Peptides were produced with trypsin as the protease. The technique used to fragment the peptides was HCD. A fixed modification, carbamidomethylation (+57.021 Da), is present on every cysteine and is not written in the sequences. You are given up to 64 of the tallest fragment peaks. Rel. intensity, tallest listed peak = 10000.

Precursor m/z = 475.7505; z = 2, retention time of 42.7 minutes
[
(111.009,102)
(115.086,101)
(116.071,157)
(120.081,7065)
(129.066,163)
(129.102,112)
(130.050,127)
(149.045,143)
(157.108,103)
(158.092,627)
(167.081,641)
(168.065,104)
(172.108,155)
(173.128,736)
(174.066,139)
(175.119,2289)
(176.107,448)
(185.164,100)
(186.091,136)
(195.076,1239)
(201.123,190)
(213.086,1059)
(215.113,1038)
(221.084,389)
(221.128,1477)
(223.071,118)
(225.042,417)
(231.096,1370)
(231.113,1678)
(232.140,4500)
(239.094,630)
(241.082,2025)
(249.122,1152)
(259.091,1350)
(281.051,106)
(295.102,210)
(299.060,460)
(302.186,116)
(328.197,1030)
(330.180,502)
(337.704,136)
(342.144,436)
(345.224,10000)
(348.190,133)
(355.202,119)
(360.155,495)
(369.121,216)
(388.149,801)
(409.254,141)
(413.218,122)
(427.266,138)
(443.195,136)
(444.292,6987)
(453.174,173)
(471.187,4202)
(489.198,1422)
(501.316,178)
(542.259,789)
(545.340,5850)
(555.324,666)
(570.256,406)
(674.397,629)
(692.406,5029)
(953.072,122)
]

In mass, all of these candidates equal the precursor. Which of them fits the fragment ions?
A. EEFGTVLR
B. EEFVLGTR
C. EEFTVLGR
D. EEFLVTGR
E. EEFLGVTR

Option C. b and y ion matches: 4 for A, 4 for B, 7 for C, 5 for D and 4 for E.

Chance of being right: 99%
Marked peaks: 120.081 = imm(F), 157.108 = y1-H2O, 158.092 = y1-NH3, 173.128 = int. TV-CO, 175.119 = y1, 201.123 = int. TV, 215.113 = y2-NH3, 221.128 = int. FT-CO, 231.096 = a2, 231.113 = int. FT-H2O, 232.140 = y2, 241.082 = b2-H2O, 249.122 = int. FT, 259.091 = b2, 328.197 = y3-NH3, 330.180 = int. FTV-H2O, 337.704 = y6-H2O(2+), 345.224 = y3, 348.190 = int. FTV, 388.149 = b3-H2O, 427.266 = y4-NH3, 444.292 = y4, 489.198 = b4-H2O, 545.340 = y5, 674.397 = y6-H2O, 692.406 = y6